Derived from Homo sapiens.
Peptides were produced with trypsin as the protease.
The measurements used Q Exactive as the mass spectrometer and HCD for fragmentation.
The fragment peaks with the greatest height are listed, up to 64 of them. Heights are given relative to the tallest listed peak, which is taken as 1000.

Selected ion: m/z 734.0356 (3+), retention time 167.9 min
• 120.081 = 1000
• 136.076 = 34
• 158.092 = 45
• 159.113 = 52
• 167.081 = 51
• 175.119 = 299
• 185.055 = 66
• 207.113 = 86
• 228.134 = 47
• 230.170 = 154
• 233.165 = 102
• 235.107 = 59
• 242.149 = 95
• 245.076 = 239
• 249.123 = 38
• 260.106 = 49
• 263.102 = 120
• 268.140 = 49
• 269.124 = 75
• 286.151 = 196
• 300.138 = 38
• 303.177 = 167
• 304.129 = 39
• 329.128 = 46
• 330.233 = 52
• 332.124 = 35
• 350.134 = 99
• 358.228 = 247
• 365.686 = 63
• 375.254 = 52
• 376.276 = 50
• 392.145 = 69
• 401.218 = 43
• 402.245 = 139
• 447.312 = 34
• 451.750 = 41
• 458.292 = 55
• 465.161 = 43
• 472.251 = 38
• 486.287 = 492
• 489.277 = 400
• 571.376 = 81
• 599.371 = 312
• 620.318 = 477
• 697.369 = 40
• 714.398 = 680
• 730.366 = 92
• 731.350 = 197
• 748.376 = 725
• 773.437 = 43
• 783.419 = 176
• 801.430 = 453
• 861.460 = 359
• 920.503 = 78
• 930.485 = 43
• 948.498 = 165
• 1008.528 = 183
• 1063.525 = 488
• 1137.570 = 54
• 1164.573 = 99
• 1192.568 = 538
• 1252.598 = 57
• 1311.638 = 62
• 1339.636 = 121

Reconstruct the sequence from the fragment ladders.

Precursor record: m/z 734.0356 | charge 3+ | neutral mass 2199.085 Da.

y ions in order from the C-terminus, measured from water plus a proton (19.018):
y1 175.119: +156.101 = R
y2 303.177: +128.058 = Q
y3 402.245: +99.068 = V
y4 489.277: +87.032 = S
y5 620.318: +131.041 = M
y6 748.376: +128.058 = Q
y7 861.460: +113.084 = L/I
y8 1008.528: +147.068 = F
y9 1137.570: +129.042 = E
y10 1252.598: +115.028 = D
The last y ion falls 947.49 short of MH+, which corresponds to an unread stretch

b ladder, starting at 1.007 for a proton, read from the N-terminus:
b1 358.228: +357.221 = Q with the terminal +229.16
b2 486.287: +128.059 = Q
b3 599.371: +113.084 = L/I
b4 714.398: +115.027 = D
b5 801.430: +87.032 = S
b6 948.498: +147.068 = F
b7 1063.525: +115.027 = D
b8 1192.568: +129.043 = E
b9 1339.636: +147.068 = F

Peptide: [TMT6plex]-QQLDSFDEFIQMSVQR | calculated mass: 2199.083 Da. These steps cannot tell L from I.

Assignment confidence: confident
Assignments:
120.081 immonium F
158.092 y1-NH3
175.119 y1
207.113 internal SF-CO
228.134 internal VQ
230.170 intact tag
235.107 internal SF
242.149 internal QL
245.076 internal DE
260.106 internal QM
263.102 internal FD
286.151 y2-NH3
303.177 y2
330.233 a1
332.124 internal DSF-H2O
350.134 internal DSF
358.228 b1
365.686 y6-H2O++
392.145 internal FDE
402.245 y3
458.292 a2
465.161 internal DSFD
472.251 y4-NH3
486.287 b2
489.277 y4
571.376 a3
599.371 b3
620.318 y5
697.369 b4-NH3
714.398 b4
730.366 y6-H2O
731.350 y6-NH3
748.376 y6
773.437 a5
783.419 b5-H2O
801.430 b5
861.460 y7
920.503 a6
930.485 b6-H2O
948.498 b6
1008.528 y8
1063.525 b7
1137.570 y9
1164.573 a8
1192.568 b8
1252.598 y10
1311.638 a9
1339.636 b9